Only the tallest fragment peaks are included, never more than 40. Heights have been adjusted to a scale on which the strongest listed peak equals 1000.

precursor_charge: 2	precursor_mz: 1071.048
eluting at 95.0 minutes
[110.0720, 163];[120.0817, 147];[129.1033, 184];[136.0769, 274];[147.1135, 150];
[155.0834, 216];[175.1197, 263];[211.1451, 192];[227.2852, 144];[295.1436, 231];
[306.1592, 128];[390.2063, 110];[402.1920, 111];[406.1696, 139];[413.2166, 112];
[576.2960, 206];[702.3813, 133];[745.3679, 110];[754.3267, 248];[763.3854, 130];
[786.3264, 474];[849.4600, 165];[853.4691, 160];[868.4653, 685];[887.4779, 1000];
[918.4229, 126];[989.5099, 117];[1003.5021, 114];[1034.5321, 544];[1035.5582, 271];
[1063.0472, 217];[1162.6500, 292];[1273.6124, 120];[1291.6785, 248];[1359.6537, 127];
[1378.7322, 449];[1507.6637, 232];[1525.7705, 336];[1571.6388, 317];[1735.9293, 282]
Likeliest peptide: YGGQPLFSEKFPTLWSGAR (confident, 99%)
Molecular formula: C101H145N25O27
Theoretical neutral mass: 2140.0742 Da
Backbone bonds with an ion: 11 of 18
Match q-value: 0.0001
Taxon: Homo sapiens
Precursor neutral mass: 2140.081 Da
Peaks accounted for: 120.0817 immonium F; 136.0769 immonium Y; 175.1197 y1; 211.1451 int PL; 390.2063 y4; 406.1696 b4; 576.2960 y5; 702.3813 int PLFSEK; 745.3679 b7-18; 763.3854 b7; 868.4653 y15(2+); 887.4779 y8; 989.5099 y18(2+); 1034.5321 y9; 1162.6500 y10; 1291.6785 y11; 1378.7322 y12; 1525.7705 y13; 1735.9293 y15

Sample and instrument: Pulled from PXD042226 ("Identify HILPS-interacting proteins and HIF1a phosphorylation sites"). The material is from Homo sapiens. The sample: material: RNA pull-down eluate; treatment: bait: biotinylated sense HILPS RNA. Protease for the digest: trypsin. Spectra were recorded on Q Exactive using HCD fragmentation.